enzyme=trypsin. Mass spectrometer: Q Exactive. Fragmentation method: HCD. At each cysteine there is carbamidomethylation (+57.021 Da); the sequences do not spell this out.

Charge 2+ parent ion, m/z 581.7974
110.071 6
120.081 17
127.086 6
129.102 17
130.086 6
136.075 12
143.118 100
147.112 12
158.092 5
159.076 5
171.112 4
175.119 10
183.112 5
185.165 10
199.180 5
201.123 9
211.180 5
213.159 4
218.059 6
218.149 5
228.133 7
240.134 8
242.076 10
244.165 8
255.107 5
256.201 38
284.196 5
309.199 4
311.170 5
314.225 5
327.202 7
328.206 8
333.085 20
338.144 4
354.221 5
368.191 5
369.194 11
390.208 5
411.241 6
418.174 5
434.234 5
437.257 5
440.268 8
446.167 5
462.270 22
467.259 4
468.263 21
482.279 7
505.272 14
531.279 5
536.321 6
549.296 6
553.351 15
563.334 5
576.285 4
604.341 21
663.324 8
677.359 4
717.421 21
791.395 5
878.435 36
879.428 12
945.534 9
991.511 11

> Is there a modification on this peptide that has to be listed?
Modifications to report: none.

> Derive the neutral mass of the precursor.
The value is 1161.580 Da, the product of (m/z − 1.00728) and 2.

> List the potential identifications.
GCDILVATTGR (99%)

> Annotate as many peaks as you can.
158.092 y1-NH3
175.119 y1
218.059 b2
333.085 b3
418.174 a4
434.234 y4
446.167 b4
505.272 y5
604.341 y6
717.421 y7
945.534 y9

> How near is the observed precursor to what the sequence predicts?
The error is -0.8 ppm, given a calculated m/z of 581.7979.